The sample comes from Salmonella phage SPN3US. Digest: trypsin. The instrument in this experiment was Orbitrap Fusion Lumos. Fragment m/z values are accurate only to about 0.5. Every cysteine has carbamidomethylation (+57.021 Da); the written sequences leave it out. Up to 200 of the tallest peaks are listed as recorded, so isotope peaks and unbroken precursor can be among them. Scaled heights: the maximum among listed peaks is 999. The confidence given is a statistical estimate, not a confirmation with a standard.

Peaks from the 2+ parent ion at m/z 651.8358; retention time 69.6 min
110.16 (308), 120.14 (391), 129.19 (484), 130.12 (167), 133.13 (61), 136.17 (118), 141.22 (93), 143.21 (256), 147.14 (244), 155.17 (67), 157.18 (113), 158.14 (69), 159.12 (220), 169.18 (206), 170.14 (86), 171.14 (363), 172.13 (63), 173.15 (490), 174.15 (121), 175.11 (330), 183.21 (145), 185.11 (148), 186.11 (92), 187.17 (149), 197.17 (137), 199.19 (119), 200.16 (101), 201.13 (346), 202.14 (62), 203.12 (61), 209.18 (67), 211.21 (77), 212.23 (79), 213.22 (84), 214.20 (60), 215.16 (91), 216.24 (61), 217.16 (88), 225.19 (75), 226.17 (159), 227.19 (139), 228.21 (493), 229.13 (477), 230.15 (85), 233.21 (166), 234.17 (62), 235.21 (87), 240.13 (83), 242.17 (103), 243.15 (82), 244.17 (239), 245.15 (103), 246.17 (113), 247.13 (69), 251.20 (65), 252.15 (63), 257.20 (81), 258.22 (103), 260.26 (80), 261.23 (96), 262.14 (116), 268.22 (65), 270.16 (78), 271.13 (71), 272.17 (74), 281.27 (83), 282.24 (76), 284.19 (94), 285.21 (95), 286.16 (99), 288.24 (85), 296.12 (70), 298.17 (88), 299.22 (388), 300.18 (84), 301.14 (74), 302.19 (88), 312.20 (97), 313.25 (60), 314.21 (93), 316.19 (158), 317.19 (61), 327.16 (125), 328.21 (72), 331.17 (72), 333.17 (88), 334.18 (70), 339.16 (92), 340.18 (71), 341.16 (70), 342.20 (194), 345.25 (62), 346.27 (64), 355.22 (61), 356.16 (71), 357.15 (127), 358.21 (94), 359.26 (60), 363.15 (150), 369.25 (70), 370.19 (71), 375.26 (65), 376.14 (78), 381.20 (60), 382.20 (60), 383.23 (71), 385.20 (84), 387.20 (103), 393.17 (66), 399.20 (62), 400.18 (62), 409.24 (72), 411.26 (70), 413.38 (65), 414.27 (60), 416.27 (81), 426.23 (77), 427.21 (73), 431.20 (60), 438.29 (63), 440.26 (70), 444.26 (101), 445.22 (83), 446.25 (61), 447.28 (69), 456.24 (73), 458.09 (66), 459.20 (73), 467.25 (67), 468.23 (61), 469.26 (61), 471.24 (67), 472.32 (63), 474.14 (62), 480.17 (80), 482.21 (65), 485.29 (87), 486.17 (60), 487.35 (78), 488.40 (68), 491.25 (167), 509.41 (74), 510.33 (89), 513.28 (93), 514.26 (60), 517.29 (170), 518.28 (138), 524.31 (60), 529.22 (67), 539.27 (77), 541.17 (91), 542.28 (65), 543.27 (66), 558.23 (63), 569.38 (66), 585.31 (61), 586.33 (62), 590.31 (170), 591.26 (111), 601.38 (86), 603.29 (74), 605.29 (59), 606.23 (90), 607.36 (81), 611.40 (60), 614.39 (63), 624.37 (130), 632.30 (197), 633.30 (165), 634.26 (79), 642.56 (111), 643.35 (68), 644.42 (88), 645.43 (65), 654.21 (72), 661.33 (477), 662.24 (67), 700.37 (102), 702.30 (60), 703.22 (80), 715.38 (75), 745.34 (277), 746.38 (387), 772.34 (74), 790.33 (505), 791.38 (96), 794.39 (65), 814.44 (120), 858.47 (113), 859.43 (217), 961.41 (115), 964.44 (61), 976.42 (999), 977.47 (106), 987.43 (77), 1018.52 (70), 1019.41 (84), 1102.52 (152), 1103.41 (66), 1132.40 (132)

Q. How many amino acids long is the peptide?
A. A total of 12 residues.

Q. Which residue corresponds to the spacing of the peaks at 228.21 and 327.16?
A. Gap of 98.95 observed, consistent with residue mass 99.07 for valine (V).

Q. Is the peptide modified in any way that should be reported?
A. No, there is none to report.

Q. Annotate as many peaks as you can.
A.
y1 +R: 175.11
y3 +GM: 363.15
y4 +Q: 491.25
y5 +V: 590.31
y6 +A: 661.33
y7 +E: 790.33
y8 +W: 976.42
b2 +GL: 171.14
b3 +G: 228.21
b4 +V: 327.16
b5 +W: 513.28
y7-H2O: 772.34
b8-H2O: 794.39
a2: 143.21
a4: 299.22
a5: 485.29
immonium W: 159.12
y6 iso1: 662.24
y7 iso1: 791.38
y8 iso1: 977.47

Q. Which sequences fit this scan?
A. GLGVWEAVQGMR
Confidence: confident, 99%

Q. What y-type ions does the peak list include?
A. y1, y3, y4, y5, y6, y7 and y8.

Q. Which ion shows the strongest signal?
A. m/z 976.42 is due to y8, that is, the last 8 residues (WEAVQGMR), charge 1+.